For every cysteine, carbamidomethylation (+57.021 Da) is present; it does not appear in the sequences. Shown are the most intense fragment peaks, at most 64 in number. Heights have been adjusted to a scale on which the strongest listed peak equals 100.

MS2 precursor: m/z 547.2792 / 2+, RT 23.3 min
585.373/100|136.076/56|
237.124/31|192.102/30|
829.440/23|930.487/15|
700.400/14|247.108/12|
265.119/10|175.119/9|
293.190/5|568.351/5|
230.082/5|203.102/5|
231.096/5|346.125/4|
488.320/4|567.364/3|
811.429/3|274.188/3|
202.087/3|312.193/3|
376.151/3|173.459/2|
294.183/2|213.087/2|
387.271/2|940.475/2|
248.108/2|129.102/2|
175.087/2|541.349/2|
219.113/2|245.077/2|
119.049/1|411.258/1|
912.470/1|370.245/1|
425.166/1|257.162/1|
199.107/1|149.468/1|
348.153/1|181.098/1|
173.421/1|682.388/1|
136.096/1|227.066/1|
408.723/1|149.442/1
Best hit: YTEDPTLVR
Probability: 0.99
Not ruled out: nothing close
Mods: none | Matched intensity: 84% | From protein: Histidine--tRNA ligase (hisS, Q8RGJ5) | Residues: 250-258 | Residues the ladder does not order: none
Annotated peaks: y5 (585.373); imm(Y) (136.076); a2 (237.124); y7 (829.440); y8 (930.487); y6 (700.400); b2-H2O (247.108); b2 (265.119); y1 (175.119); y5 2+ (293.190); y5-NH3 (568.351); TE-CO internal (203.102); TE internal (231.096); TED internal (346.125); y4 (488.320); y5-H2O (567.364); y7-H2O (811.429); y2 (274.188); PTL internal (312.193); b3-H2O (376.151); PTL-H2O internal (294.183); DP internal (213.087); y3 (387.271); ED internal (245.077); PTLV internal (411.258); y3-NH3 (370.245); y2-NH3 (257.162); PT internal (199.107); PT-H2O internal (181.098); y6-H2O (682.388); ED-H2O internal (227.066)

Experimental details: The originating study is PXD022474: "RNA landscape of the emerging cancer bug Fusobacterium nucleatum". Taxon: Fusobacterium nucleatum subsp. nucleatum ATCC 23726. Conditions of this sample: strain: ATCC 23726. The protease here was trypsin. The instrument in this experiment was Orbitrap Fusion; ions were fragmented by HCD.